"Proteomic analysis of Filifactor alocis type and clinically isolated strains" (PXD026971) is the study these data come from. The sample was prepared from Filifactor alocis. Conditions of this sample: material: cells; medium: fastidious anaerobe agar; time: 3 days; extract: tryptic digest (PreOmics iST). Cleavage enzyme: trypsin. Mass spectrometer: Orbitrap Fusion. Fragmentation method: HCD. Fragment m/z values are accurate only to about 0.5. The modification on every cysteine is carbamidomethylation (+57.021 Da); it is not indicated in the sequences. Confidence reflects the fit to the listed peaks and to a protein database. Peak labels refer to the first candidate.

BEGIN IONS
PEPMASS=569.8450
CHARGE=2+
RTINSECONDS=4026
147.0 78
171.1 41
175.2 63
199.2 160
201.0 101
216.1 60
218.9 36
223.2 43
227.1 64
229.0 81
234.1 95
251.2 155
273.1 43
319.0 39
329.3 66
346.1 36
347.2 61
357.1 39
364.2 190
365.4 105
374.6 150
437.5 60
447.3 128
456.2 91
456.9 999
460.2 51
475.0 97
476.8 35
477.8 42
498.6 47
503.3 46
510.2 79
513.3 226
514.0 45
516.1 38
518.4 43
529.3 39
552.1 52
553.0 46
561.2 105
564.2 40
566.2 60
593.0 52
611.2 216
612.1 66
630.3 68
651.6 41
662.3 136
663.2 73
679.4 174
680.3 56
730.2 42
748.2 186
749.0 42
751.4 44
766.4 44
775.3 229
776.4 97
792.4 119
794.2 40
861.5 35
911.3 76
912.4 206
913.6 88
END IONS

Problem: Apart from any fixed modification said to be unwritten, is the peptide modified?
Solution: Modifications to report: none.

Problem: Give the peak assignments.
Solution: y1 147.0 | y2 234.1 | y3 347.2 | y4 460.2 | y6 662.3 | y7 775.3 | y8 912.4 | y8++ 456.9 | y9++ 513.3 | b2 227.1 | b3 364.2 | b5 564.2 | b6 679.4 | b7 792.4 | y2-H2O 216.1 | y3-H2O 329.3 | b3-H2O 346.1 | a2 199.2 | y6 iso1 663.2 | b6 iso1 680.3 | y7 iso1 776.4 | y8 iso1 913.6

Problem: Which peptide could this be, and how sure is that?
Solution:
  ILHLSDILSK: 99%

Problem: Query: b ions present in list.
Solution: b2, b3, b5, b6 and b7.